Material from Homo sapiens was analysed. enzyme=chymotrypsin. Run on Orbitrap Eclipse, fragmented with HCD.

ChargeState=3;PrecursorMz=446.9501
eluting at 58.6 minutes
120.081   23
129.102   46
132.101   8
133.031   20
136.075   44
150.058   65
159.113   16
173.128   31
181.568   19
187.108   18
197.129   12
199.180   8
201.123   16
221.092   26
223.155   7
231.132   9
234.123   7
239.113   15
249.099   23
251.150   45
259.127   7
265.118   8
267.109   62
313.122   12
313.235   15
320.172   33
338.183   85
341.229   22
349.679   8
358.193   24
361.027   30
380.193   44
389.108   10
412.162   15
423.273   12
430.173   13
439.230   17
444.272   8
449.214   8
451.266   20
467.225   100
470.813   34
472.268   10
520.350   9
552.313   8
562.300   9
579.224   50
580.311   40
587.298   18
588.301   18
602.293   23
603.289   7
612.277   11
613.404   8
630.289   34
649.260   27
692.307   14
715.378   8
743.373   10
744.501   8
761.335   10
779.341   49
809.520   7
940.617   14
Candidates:
  [Acetyl]-ASVVPVKDKKLL, 90%
Modified residues: acetylation on the N-terminus
Chemical formula: C62H111N15O17
Error: +0.2 ppm
Share of listed intensity explained: 6%
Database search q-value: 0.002
Source protein: Isoform 2 of ATP synthase F(0) complex subunit f, mitochondrial (ATP5MF, P56134-2)
Protein positions: 2-13
Precursor neutral mass: 1337.828 Da
Labelled peaks:
470.813,y8++
940.617,y8+
520.350,y9++
613.404,y11++
132.101,y1+
744.501,y6+